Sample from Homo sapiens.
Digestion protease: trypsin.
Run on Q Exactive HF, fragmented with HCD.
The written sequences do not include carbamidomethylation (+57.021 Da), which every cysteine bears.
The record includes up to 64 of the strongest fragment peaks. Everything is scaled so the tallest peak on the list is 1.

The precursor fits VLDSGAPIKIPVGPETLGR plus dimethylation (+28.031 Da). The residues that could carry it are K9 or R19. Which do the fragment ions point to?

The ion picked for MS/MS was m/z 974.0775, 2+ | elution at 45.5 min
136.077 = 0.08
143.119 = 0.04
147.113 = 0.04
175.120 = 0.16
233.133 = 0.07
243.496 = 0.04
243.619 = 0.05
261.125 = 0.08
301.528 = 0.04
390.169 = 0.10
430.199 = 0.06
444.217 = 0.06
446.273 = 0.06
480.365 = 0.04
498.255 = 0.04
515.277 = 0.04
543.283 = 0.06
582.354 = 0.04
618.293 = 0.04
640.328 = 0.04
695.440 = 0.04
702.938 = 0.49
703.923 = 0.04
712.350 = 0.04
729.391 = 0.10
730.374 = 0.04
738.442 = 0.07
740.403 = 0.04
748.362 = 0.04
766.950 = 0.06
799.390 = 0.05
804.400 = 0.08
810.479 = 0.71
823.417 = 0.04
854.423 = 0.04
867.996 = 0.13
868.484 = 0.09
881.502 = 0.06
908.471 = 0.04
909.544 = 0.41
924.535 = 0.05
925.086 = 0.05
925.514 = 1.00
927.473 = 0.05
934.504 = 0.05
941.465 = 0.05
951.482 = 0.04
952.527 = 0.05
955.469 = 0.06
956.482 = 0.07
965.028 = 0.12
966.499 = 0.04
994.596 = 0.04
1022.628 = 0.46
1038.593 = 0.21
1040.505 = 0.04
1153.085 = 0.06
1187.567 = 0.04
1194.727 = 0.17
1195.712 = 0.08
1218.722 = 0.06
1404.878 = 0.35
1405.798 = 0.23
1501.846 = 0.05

The site of modification is K9; the peptide is VLDSGAPIK(me2)IPVGPETLGR. ion(s): b9 at 909.544, y9 at 925.514 and b10 at 1022.628 | fits: K9 | does not fit: R19.

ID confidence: good
Marked peaks:
m/z 175.120: y1
m/z 446.273: y4
m/z 729.391: y7
m/z 925.514: y9
m/z 1038.593: y10
m/z 1194.727: y11
m/z 1404.878: y13
m/z 702.938: y13^2
m/z 738.442: y14^2
m/z 766.950: y15^2
m/z 810.479: y16^2
m/z 867.996: y17^2
m/z 924.535: y18^2
m/z 543.283: b6
m/z 640.328: b7
m/z 909.544: b9
m/z 1022.628: b10
m/z 1501.846: b15
m/z 712.350: y7-NH3
m/z 908.471: y9-NH3
m/z 498.255: PETLG internal